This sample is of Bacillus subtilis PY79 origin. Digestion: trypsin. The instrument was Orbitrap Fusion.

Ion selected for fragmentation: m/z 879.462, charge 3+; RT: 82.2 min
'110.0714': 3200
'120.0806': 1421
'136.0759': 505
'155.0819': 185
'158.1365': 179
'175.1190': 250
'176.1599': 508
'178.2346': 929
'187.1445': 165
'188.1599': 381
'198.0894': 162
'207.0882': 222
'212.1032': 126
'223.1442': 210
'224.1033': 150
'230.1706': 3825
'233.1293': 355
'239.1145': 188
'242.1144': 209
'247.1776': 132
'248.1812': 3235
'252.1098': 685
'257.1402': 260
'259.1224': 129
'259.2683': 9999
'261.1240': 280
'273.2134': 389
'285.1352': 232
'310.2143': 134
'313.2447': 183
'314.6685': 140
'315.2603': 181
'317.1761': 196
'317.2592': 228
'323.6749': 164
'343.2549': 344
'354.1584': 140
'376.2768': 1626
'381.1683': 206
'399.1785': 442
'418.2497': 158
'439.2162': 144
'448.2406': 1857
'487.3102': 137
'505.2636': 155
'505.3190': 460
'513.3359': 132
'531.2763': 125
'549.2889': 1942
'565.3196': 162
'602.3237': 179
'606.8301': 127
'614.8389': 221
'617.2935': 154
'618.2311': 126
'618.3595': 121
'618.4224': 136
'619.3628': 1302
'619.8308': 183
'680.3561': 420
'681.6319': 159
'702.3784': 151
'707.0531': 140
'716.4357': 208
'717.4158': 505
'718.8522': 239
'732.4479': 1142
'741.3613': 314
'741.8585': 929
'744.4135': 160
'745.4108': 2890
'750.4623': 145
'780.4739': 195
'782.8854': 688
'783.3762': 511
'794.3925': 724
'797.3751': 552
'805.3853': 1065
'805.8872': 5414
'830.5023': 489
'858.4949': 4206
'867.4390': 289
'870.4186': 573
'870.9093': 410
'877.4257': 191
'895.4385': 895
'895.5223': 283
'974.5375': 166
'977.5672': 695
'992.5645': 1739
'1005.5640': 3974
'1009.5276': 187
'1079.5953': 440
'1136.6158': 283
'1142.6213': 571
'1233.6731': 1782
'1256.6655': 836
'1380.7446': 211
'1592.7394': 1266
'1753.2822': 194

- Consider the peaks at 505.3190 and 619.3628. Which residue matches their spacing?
  The interval measures 114.0438 and matches asparagine (N), residue mass 114.0429.

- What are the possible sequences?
  [TMT6plex]-W[Dioxidation]TPVLFHNFPGSPYLNEK[TMT6plex], probability 90%

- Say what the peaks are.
  immonium H at 110.0714, immonium F at 120.0806, immonium Y at 136.0759, int PG at 155.0819, int PGS-18 at 224.1033, tag ion at 230.1706, int PY-28 at 233.1293, int PGS at 242.1144, int HN at 252.1098, int FH-28 at 257.1402, int PY at 261.1240, int FH at 285.1352, int PVL at 310.2143, y1 at 376.2768, int FHN at 399.1785, b1 at 448.2406, y2-18 at 487.3102, y2 at 505.3190, b2-18 at 531.2763, b2 at 549.2889, int PYLNE at 617.2935, y3 at 619.3628, b8-18^2 at 619.8308, a4 at 717.4158, y4 at 732.4479, b4 at 745.4108, a5 at 830.5023, b5 at 858.4949, a6 at 977.5672, y6 at 992.5645, b6 at 1005.5640, b15^2 at 1009.5276, y7 at 1079.5953, y8 at 1136.6158, b7 at 1142.6213, y9 at 1233.6731, b8 at 1256.6655, y10 at 1380.7446

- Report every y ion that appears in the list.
  y1, y2, y3, y4, y6, y7, y8, y9 and y10.

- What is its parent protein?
  Putative sporulation hydrolase CotR (cotR, O06996), residues 129 to 146.

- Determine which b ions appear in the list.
  b1, b2, b4, b5, b6, b7, b8 and b15.